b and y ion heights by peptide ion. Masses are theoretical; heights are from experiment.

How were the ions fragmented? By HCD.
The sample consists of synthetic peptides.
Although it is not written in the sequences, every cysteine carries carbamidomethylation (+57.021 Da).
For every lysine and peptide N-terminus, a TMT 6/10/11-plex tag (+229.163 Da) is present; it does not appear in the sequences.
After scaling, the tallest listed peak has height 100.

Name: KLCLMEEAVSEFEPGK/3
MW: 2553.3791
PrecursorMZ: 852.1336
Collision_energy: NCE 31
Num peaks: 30
265.679 9 y3^2
376.276 14 y1
430.775 6 b3^2
433.297 7 y2
487.317 5 b4^2
530.350 91 y3
552.837 9 b5^2
587.428 3 b1
596.824 8 y9^2
617.359 22 b6^2
659.393 16 y4
681.880 59 b7^2
717.398 100 b8^2
766.933 50 b9^2
806.461 23 y5
810.449 20 b10^2
874.970 28 b11^2
935.504 16 y6
948.504 8 b12^2
973.627 3 b4
1013.026 21 b13^2
1022.536 45 y7
1104.667 4 b5
1121.604 10 y8
1192.641 53 y9
1233.710 5 b6
1362.753 8 b7
1433.790 9 b8
1450.726 3 y11
1532.858 4 b9

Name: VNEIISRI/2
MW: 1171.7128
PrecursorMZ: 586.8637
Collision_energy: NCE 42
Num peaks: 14
132.102 3 y1
288.203 6 y2
329.239 23 b1
375.235 10 y3
443.282 19 b2
488.319 18 y4
521.316 19 b7^2
572.324 100 b3
601.403 12 y5
685.408 62 b4
730.446 4 y6
798.492 20 b5
844.489 15 y7
885.524 11 b6

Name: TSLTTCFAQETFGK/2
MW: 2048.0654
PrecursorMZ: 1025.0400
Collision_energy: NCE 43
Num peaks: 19
331.218 62 b1
376.276 34 y1
418.250 100 b2
433.297 65 y2
531.334 53 b3
580.366 38 y3
632.382 47 b4
681.413 32 y4
733.429 22 b5
810.456 14 y5
893.460 36 b6
938.514 12 y6
1009.552 12 y7
1040.528 18 b7
1111.566 14 b8
1156.620 6 y8
1239.624 8 b9
1316.651 4 y9
1368.667 3 b10

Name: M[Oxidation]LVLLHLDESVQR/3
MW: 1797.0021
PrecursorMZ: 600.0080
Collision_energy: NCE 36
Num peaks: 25
175.119 24 y1
303.178 5 y2
377.206 10 b1
402.246 5 y3
476.796 21 b6^2
489.278 28 y4
490.290 24 b2
492.249 67 y8^2
533.338 3 b7^2
548.791 7 y9^2
589.358 41 b3
590.852 9 b8^2
605.333 2 y10^2
618.321 54 y5
654.867 2 y11^2
655.373 4 b9^2
698.889 3 b10^2
702.442 62 b4
711.409 2 y12^2
733.348 100 y6
815.526 51 b5
846.432 95 y7
983.490 27 y8
1096.575 5 y9
1209.659 2 y10

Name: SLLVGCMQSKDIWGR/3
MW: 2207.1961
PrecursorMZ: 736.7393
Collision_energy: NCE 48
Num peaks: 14
175.119 46 y1
232.140 15 y2
317.202 100 b1
418.220 18 y3
430.286 97 b2
531.304 59 y4
543.370 83 b3
642.439 22 b4
646.331 6 y5
699.460 17 b5
839.457 3 b11^2
859.491 7 b6
990.531 2 b7
1090.621 2 y7

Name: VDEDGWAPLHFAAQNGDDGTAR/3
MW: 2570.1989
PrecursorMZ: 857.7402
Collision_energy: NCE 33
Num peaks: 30
175.119 16 y1
329.239 11 b1
404.225 56 y4
444.266 22 b2
519.252 52 y5
573.308 7 b3
634.279 8 y6
675.338 74 b10^2
680.305 46 y13^2
688.335 34 b4
691.301 22 y7
745.357 22 b5
748.872 45 b11^2
784.391 48 b12^2
785.374 28 y15^2
805.344 20 y8
819.909 21 b13^2
820.892 12 y16^2
883.939 14 b14^2
931.436 40 b6
933.402 16 y9
942.443 9 y18^2
1002.473 100 b7
1004.439 40 y10
1075.476 49 y11
1084.498 8 b18^2
1099.526 7 b8
1212.610 45 b9
1222.545 43 y12
1569.740 4 y15

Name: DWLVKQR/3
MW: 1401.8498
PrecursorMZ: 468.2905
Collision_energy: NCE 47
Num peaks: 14
175.119 53 y1
303.178 9 y2
330.721 1 y3^2
345.197 100 b1
380.256 3 y4^2
436.798 4 y5^2
529.837 8 y6^2
531.276 59 b2
550.847 2 b5^2
644.361 31 b3
660.435 2 y3
743.429 8 b4
759.504 3 y4
872.588 2 y5